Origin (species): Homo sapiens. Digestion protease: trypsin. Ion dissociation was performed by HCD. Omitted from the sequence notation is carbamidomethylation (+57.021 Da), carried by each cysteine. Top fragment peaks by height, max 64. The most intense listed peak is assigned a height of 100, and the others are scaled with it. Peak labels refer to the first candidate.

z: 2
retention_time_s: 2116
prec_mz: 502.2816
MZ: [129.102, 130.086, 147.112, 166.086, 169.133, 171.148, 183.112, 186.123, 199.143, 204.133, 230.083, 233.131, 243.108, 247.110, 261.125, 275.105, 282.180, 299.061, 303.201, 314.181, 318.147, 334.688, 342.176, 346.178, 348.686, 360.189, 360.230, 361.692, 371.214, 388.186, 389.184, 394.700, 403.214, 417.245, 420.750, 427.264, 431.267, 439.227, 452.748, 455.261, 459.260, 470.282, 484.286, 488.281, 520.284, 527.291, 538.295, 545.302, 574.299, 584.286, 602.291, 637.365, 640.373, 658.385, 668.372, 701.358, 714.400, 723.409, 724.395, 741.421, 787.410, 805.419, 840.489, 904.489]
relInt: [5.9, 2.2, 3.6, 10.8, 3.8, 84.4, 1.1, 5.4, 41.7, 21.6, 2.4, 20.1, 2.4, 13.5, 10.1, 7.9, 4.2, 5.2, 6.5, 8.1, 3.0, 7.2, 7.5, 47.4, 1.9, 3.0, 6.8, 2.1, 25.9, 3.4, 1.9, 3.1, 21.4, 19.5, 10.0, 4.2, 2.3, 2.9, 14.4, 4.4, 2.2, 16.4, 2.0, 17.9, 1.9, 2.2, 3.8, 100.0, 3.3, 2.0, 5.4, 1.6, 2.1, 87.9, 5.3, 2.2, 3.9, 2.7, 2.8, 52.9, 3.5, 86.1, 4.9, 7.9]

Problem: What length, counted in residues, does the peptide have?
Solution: Residue count: 11.

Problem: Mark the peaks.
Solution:
147.112: y1
204.133: y2
303.201: y3
417.245: y5
488.281: y6
545.302: y7
658.385: y8
805.419: y9
403.214: y9++
904.489: y10
452.748: y10++
199.143: b2
346.178: b3
459.260: b4
701.358: b8
129.102: y1-H2O
130.086: y1-NH3
186.123: y2-H2O
741.421: y9-CH4SO
371.214: y9-CH4SO++
394.700: y9-NH3++
840.489: y10-CH4SO
420.750: y10-CH4SO++
282.180: b3-CH4SO
637.365: b8-CH4SO
171.148: a2
431.267: a4
470.282: p-CH4SO++
233.131: M[Oxidation]L-CO internal
243.108: GAGG internal
247.110: VM[Oxidation] internal
261.125: M[Oxidation]L internal
318.147: M[Oxidation]LG internal
389.184: M[Oxidation]LGA internal

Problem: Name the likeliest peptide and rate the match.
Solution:
  VVM[Oxidation]LGAGGVGK	almost certain